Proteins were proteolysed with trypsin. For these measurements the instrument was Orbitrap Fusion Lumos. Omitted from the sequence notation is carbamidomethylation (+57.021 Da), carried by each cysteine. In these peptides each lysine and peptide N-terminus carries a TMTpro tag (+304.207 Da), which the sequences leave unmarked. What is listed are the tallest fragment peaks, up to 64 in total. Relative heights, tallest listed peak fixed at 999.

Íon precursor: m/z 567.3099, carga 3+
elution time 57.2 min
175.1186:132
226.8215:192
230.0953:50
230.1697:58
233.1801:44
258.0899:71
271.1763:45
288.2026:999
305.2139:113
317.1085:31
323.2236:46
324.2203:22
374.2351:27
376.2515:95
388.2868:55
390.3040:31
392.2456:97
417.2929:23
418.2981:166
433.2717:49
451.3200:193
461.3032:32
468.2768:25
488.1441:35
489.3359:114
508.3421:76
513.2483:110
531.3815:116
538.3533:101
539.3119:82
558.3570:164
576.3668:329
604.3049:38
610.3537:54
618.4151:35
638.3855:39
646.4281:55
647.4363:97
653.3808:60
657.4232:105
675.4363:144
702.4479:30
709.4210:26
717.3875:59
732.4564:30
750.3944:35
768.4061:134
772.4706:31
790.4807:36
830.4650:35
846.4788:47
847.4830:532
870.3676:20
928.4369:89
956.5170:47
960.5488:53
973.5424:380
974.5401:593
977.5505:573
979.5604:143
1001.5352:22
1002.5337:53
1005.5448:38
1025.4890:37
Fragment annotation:
| m/z | ion |
|---|---|
| 305.2139 | intact tag |
| 376.2515 | b1 |
| 451.3200 | y1 |
| 488.1441 | PCS(+27.99)D internal |
| 489.3359 | b2 |
| 513.2483 | y6^2 |
| 538.3533 | y2 |
| 558.3570 | b3-H2O |
| 576.3668 | b3 |
| 653.3808 | y3 |
| 657.4232 | b4-H2O |
| 675.4363 | b4 |
| 750.3944 | y4-H2O |
| 768.4061 | y4 |
| 928.4369 | y5 |
| 1025.4890 | y6 |
Matches:
#1 ALSVPCS(+27.99)DSK 90%
Matched intensity: 25%
Backbone bonds with an ion: 9 of 9
Neutral mass: 1698.908 Da